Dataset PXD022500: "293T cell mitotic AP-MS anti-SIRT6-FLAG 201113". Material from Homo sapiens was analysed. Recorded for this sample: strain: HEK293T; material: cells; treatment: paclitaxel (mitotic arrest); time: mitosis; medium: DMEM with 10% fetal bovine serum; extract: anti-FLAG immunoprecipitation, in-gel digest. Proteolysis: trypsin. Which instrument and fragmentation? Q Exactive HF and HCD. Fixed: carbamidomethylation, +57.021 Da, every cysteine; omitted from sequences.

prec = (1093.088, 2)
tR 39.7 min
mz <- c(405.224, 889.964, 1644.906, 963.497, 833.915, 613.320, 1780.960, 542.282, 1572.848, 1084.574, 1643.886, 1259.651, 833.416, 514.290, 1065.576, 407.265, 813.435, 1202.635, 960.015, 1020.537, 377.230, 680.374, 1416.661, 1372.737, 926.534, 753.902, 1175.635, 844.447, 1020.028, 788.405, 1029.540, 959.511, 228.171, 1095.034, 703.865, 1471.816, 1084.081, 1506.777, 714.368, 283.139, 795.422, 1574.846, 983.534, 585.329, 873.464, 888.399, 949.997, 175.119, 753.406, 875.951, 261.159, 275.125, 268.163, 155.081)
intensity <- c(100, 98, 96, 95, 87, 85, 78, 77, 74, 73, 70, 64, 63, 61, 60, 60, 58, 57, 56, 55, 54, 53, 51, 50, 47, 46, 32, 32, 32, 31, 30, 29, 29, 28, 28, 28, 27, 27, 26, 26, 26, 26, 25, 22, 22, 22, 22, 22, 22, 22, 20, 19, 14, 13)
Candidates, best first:
* GPLHHATVLGHTGQVCLFLK | secure, 99%
Modifications: only the fixed ones
Calculated monoisotopic mass: 2184.1626 Da
Explained intensity: 77%
Bonds covered: 16 of 19
Organism: Homo sapiens
Neutral mass: 2184.161 Da
Residues whose order the peaks leave open: G1-P2, T12-Q14
Ions assigned: b2 at 155.081; int LF at 261.159; b3 at 268.163; int HH at 275.125; a4 at 377.230; b4 at 405.224; y3 at 407.265; a5 at 514.290; b5 at 542.282; a6 at 585.329; b6 at 613.320; y5 at 680.374; b14++ at 703.865; b7 at 714.368; b15++ at 753.406; b8-H2O at 795.422; b8 at 813.435; b16++ at 833.416; b16++ M+1 at 833.915; b17++ at 889.964; b9 at 926.534; y17++ at 959.511; y17++ M+1 at 960.015; b18++ at 963.497; b10 at 983.534; b19++ at 1020.028; b19++ M+1 at 1020.537; y9 at 1065.576; parent-H2O++ at 1084.081; parent-NH3++ at 1084.574; y10 at 1202.635; y11 at 1259.651; y12 at 1372.737; y13 at 1471.816; y14 at 1572.848; y15 at 1643.886; y16 at 1780.960